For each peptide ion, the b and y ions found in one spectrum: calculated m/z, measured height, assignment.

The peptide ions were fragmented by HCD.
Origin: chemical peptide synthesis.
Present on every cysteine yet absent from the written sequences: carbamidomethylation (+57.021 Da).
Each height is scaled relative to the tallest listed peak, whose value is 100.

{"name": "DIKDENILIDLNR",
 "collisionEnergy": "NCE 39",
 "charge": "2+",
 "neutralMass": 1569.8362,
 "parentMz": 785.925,
 "peakList": {"175.119": [36, "y1"], "229.118": [10, "b2"], "289.162": [11, "y2"], "357.213": [6, "b3"], "402.246": [100, "y3"], "472.240": [7, "b4"], "517.273": [32, "y4"], "601.283": [8, "b5"], "630.357": [29, "y5"], "671.870": [6, "y11^2"], "715.326": [3, "b6"], "743.441": [63, "y6"], "828.410": [2, "b7"], "856.525": [24, "y7"], "941.494": [2, "b8"], "970.568": [32, "y8"], "1099.611": [31, "y9"], "1214.638": [53, "y10"], "1342.733": [10, "y11"]}}

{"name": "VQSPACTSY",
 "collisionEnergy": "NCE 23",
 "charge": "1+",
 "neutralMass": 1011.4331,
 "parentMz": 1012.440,
 "peakList": {"228.134": [2, "b2"], "315.166": [2, "b3"], "483.256": [8, "b5"], "530.192": [7, "y4"], "643.287": [17, "b6"], "698.281": [100, "y6"], "744.334": [23, "b7"], "785.313": [75, "y7"], "831.367": [18, "b8"], "913.372": [2, "y8"]}}

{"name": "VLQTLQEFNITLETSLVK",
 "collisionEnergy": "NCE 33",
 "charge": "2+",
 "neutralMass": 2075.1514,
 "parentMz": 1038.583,
 "peakList": {"147.113": [13, "y1"], "213.160": [46, "b2"], "246.181": [16, "y2"], "341.218": [62, "b3"], "359.265": [13, "y3"], "442.266": [54, "b4"], "446.297": [28, "y4"], "547.345": [49, "y5"], "555.350": [20, "b5"], "676.388": [43, "y6"], "683.409": [8, "b6"], "789.472": [38, "y7"], "812.451": [12, "b7"], "890.519": [100, "y8"], "959.520": [5, "b8"], "1003.603": [35, "y9"], "1073.563": [2, "b9"], "1117.646": [57, "y10"], "1186.647": [9, "b10"], "1264.715": [78, "y11"], "1393.757": [67, "y12"], "1521.816": [59, "y13"], "1634.900": [20, "y14"], "1735.948": [13, "y15"]}}

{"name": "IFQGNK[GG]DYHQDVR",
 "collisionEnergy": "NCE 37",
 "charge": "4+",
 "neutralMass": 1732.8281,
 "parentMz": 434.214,
 "peakList": {"175.119": [18, "y1"], "261.160": [3, "b2"], "273.137": [3, "y6^3"], "274.187": [100, "y2"], "327.670": [14, "y5^2"], "389.214": [12, "y3"], "409.201": [9, "y6^2"], "466.715": [4, "y7^2"], "517.273": [31, "y4"], "587.784": [2, "y8^2"], "644.805": [3, "y9^2"], "654.332": [22, "y5"], "673.316": [3, "y10^2"], "817.395": [14, "y6"], "932.422": [13, "y7"]}}

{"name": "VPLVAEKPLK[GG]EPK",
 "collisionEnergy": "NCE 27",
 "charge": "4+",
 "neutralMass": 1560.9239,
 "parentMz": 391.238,
 "peakList": {"147.113": [11, "y1"], "197.128": [13, "b2"], "244.166": [73, "y2"], "310.213": [33, "b3"], "369.231": [2, "b7^2"], "373.208": [6, "y3"], "409.281": [8, "b4"], "413.245": [28, "y6^2"], "488.292": [43, "y12^3"], "541.814": [9, "y8^2"], "577.332": [53, "y9^2"], "609.361": [3, "b6"], "615.346": [13, "y4"], "626.867": [100, "y10^2"], "683.409": [38, "y11^2"], "728.430": [6, "y5"], "825.483": [64, "y6"], "953.578": [5, "y7"], "1082.620": [5, "y8"], "1153.658": [3, "y9"]}}

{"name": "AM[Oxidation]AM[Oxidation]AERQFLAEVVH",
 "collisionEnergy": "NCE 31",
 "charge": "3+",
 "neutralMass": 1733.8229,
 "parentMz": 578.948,
 "peakList": {"156.077": [100, "y1"], "219.080": [34, "b2"], "255.145": [25, "y2"], "290.117": [12, "b3"], "354.214": [7, "y3"], "397.170": [2, "b7^2"], "437.152": [3, "b4"], "461.199": [7, "b8^2"], "483.256": [6, "y4"], "534.734": [6, "b9^2"], "549.806": [5, "y9^2"], "554.293": [20, "y5"], "591.276": [5, "b10^2"], "614.328": [6, "y10^2"], "626.794": [3, "b11^2"], "649.846": [18, "y11^2"], "667.377": [9, "y6"], "723.364": [15, "y12^2"], "758.882": [56, "y13^2"], "814.446": [3, "y7"], "832.400": [2, "y14^2"], "921.392": [3, "b8"], "1068.460": [2, "b9"], "1298.685": [2, "y11"]}}

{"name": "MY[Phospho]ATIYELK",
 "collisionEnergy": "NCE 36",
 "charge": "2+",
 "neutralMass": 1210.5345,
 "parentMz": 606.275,
 "peakList": {"147.113": [57, "y1"], "260.197": [71, "y2"], "375.077": [100, "b2"], "389.239": [24, "y3"], "446.115": [35, "b3"], "547.162": [28, "b4"], "552.303": [64, "y4"], "660.246": [12, "b5"], "665.387": [21, "y5"], "766.435": [23, "y6"], "823.310": [3, "b6"], "837.472": [42, "y7"], "1080.501": [27, "y8"]}}

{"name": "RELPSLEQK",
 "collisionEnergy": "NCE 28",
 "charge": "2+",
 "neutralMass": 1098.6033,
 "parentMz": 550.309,
 "peakList": {"147.113": [19, "y1"], "259.153": [2, "y4^2"], "275.171": [30, "y2"], "286.151": [4, "b2"], "399.235": [15, "b3"], "404.214": [7, "y3"], "413.227": [10, "b7^2"], "583.320": [19, "b5"], "696.404": [33, "b6"], "701.383": [10, "y6"], "825.446": [100, "b7"], "943.509": [5, "y8"], "953.505": [46, "b8"]}}

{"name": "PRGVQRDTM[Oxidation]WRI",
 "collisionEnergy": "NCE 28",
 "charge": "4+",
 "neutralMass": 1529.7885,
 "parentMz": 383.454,
 "peakList": {"127.584": [5, "b2^2"], "132.102": [8, "y1"], "156.095": [7, "b3^2"], "205.629": [1, "b4^2"], "254.161": [11, "b2"], "269.658": [3, "b5^2"], "270.484": [19, "b7^3"], "288.203": [47, "y2"], "304.167": [13, "b8^3"], "311.183": [15, "b3"], "347.709": [5, "b6^2"], "353.178": [3, "b9^3"], "405.222": [77, "b7^2"], "410.251": [10, "b4"], "455.746": [81, "b8^2"], "467.239": [9, "b11^3"], "474.282": [100, "y3"], "478.586": [11, "y11^3"], "497.250": [25, "y7^2"], "561.280": [30, "y8^2"], "621.318": [5, "y4"], "622.304": [3, "b10^2"], "639.325": [4, "y10^2"]}}

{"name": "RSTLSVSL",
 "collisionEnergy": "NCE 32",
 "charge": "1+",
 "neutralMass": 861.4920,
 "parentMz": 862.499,
 "peakList": {"219.134": [27, "y2"], "244.140": [36, "b2"], "345.188": [34, "b3"], "458.272": [26, "b4"], "545.304": [45, "b5"], "644.373": [56, "b6"], "731.405": [100, "b7"]}}

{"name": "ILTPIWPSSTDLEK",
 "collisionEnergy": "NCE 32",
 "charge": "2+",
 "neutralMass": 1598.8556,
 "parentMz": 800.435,
 "peakList": {"147.113": [3, "y1"], "227.175": [29, "b2"], "276.155": [2, "y2"], "328.223": [10, "b3"], "389.239": [4, "y3"], "425.276": [2, "b4"], "438.719": [2, "y8^2"], "504.266": [2, "y4"], "531.759": [9, "y9^2"], "538.360": [2, "b5"], "605.314": [3, "y5"], "636.827": [12, "y11^2"], "687.351": [6, "y12^2"], "692.346": [5, "y6"], "724.439": [1, "b6"], "779.378": [6, "y7"], "876.431": [100, "y8"], "1062.510": [50, "y9"], "1175.594": [8, "y10"], "1272.647": [29, "y11"], "1373.695": [7, "y12"]}}